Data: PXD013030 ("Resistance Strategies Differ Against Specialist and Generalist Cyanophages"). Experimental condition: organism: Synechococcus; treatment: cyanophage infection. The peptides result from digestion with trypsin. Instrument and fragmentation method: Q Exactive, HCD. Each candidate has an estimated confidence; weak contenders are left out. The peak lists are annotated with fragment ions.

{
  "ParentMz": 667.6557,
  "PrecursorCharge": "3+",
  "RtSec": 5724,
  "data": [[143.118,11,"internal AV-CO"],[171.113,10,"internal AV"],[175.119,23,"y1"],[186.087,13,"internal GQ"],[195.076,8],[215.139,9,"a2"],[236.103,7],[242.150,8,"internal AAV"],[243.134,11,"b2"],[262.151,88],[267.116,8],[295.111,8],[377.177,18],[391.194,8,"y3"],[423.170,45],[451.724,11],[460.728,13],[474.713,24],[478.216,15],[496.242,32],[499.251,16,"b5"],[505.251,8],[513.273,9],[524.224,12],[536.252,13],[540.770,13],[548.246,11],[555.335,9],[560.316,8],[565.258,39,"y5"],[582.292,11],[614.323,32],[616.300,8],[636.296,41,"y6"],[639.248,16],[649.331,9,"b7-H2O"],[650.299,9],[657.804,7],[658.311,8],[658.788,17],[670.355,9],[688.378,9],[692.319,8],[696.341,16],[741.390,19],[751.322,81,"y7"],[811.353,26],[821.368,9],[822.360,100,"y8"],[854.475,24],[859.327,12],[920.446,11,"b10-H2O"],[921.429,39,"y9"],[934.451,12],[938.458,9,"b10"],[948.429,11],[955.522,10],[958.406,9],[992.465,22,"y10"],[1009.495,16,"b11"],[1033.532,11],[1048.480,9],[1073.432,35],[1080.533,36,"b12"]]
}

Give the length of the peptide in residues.
The peptide is 21 residues long.

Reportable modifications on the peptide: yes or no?
No reportable modification.

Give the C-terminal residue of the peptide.
That is arginine (R).

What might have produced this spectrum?
LEGQAPAPSSAAVADASSSER 99%

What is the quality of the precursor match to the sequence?
m/z calculated: 667.6555. Resulting error: +0.3 ppm.

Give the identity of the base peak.
The signal at m/z 822.360 corresponds to y8, namely the last 8 residues (ADASSSER), charge 1+.

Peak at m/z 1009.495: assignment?
The peak at m/z 1009.495 is assigned to b11, which represents the first 11 residues (LEGQAPAPSSA), charge 1+.

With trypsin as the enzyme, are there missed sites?
Zero missed sites.